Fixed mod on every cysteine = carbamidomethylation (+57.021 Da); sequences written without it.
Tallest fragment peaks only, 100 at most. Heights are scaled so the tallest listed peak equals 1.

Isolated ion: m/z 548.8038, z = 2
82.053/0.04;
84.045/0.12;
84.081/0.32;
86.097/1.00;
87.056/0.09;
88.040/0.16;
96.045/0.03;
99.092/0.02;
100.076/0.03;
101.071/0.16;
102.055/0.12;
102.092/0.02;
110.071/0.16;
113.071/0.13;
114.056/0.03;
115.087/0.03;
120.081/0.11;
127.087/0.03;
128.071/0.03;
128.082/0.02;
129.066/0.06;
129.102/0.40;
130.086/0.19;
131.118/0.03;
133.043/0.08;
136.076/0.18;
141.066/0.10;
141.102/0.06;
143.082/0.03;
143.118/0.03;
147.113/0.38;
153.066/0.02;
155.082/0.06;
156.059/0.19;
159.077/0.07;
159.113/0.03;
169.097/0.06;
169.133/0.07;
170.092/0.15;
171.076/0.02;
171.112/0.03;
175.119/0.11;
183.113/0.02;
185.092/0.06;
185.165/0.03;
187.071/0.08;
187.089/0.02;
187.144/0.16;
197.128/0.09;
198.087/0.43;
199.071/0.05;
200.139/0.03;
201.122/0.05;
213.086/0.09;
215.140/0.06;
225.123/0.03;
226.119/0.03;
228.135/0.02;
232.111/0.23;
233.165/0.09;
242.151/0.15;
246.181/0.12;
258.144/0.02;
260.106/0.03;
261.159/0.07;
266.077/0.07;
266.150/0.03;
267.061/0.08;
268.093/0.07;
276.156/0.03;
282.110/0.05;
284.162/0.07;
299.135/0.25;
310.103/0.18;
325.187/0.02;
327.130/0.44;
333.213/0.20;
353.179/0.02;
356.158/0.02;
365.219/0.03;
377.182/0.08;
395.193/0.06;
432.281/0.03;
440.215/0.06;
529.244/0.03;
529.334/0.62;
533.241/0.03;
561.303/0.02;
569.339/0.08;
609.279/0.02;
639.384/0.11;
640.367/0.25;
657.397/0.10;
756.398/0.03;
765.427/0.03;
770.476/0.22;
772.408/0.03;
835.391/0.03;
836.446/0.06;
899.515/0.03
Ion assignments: 147.113 is y1 +K, 246.181 is y2 +V, 333.213 is y3 +S, 432.281 is y4 +V, 529.334 is y5 +P, 657.397 is y6 +Q, 770.476 is y7 +I, 899.515 is y8 +E, 141.066 is b1 +[Delta:H(2)C(2)]-N, 198.087 is b2 +G, 327.130 is b3 +E, 440.215 is b4 +I, 129.102 is y1-H2O, 130.086 is y1-NH3, 639.384 is y6-H2O, 640.367 is y6-NH3, 310.103 is b3-NH3, 113.071 is a1, 170.092 is a2, 299.135 is a3, 159.077 is internal GE-CO, 169.133 is internal PV-CO, 187.071 is internal GE, 197.128 is internal PV, 226.119 is internal QP, 242.151 is internal IQ, 266.150 is internal PVS-H2O, 284.162 is internal PVS, 325.187 is internal QPV, 84.045 is E-H2O immonium, 84.081 is K-NH3 immonium, 86.097 is L/I immonium, 87.056 is N immonium, 101.071 is Q immonium, 102.055 is E immonium
Peptide: [Delta:H(2)C(2)]-NGEIQPVSVK 0.90
Mods: an acetaldehyde adduct on the N-terminus | Error: +0.6 ppm | Observed mass: 1095.593 Da

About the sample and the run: Derived from Taeniopygia guttata. The sample: run type: fraction series; extract: RIPA buffer protein extract, SDS-PAGE in-gel tryptic digest. The proteins underwent trypsin digestion. Fragmentation: HCD; instrument: Q Exactive.